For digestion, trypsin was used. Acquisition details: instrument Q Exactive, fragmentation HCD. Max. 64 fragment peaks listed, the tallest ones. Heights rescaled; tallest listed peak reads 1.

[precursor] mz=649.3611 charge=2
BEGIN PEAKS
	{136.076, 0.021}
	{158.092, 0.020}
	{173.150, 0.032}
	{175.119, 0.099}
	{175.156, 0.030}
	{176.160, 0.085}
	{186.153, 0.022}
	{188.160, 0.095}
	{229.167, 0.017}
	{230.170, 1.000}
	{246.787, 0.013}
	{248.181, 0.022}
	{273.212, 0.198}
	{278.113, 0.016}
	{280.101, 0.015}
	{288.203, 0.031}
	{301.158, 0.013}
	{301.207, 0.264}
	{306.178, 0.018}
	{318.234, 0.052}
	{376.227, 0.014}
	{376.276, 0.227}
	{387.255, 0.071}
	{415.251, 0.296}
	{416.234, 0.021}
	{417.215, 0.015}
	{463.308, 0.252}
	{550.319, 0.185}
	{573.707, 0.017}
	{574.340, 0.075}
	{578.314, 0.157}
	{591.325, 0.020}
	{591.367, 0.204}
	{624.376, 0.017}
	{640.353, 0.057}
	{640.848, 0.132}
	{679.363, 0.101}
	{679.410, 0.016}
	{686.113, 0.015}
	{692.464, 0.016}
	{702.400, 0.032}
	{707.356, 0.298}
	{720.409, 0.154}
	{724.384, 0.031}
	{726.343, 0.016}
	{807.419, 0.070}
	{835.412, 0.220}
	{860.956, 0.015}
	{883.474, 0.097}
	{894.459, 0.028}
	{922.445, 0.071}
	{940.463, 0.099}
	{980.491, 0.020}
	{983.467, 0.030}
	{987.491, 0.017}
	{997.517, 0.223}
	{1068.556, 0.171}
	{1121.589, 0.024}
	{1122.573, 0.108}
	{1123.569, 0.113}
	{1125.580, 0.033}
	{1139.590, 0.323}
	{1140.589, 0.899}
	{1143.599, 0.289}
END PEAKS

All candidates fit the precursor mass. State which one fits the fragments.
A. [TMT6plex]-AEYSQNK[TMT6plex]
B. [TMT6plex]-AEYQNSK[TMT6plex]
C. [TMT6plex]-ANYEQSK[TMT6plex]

C, [TMT6plex]-ANYEQSK[TMT6plex]. Per candidate, the matched b and y ions number 4 for A, 6 for B and 12 for C.

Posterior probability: 0.99
Fragment assignments: 136.076 is Y immonium | 230.170 is intact tag | 273.212 is a1 | 278.113 is int(NY) | 301.207 is b1 | 376.276 is y1 | 387.255 is a2 | 415.251 is b2 | 463.308 is y2 | 550.319 is a3 | 574.340 is y3-NH3 | 578.314 is b3 | 591.367 is y3 | 640.353 is parent-H2O^2+ | 640.848 is parent-NH3^2+ | 679.363 is a4 | 702.400 is y4-H2O | 707.356 is b4 | 720.409 is y4 | 807.419 is a5 | 835.412 is b5 | 883.474 is y5 | 922.445 is b6 | 980.491 is y6-NH3 | 997.517 is y6